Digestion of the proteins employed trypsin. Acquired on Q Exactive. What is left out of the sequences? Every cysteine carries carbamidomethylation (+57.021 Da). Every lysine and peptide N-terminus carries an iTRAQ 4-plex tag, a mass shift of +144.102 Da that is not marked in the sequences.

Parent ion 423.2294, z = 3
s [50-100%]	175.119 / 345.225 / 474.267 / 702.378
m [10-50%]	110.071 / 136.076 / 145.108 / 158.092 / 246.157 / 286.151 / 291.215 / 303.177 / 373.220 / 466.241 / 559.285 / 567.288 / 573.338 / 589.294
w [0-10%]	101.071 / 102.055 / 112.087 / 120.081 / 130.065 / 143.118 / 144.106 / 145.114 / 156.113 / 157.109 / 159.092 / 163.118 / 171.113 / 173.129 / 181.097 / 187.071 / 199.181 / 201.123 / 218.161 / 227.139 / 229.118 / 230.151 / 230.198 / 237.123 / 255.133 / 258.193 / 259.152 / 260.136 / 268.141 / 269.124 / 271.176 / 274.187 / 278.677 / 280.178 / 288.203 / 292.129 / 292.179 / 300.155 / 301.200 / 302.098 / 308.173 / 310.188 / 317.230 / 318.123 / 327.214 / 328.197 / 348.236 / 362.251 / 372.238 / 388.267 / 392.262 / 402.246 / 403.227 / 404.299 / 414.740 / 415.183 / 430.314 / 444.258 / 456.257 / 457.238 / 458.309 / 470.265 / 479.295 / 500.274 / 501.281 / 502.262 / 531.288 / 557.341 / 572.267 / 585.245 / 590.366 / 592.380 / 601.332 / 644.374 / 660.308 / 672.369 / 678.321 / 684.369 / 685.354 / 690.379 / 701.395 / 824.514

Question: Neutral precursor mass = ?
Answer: (m/z − 1.00728) × 3 = 1266.666 Da.

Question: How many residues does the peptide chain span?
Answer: It contains 9 residues.

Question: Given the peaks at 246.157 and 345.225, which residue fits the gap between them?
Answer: Spacing 99.068 -> valine (V), residue mass 99.068.

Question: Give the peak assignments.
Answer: Imm-Q 101.07, Imm-R-NH3 112.09, Imm-Y 136.08, whole tag 145.11, y1-H2O 157.11, y1-NH3 158.09, y1 175.12, a1 218.16, b1 246.16, y2-NH3 286.15, y2 303.18, a2 317.23, b2-H2O 327.21, b2 345.23, a3 430.31, b3 458.31, y3 466.24, y4 567.29, b4 573.34, y5-NH3 678.32, b5-NH3 684.37, b5 701.40

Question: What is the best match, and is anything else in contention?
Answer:
1. TVIDQTYQR (0.99)

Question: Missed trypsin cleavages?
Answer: None present.

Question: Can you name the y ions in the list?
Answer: y1, y2, y3 and y4.

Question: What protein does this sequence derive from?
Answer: Fibrous sheath-interacting protein 2 (Fsip2, A2ARZ3), residues 604 to 612.

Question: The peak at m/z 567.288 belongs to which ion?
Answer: m/z 567.288 is labelled y4, which refers to the last 4 residues (TYQR), charge 1+.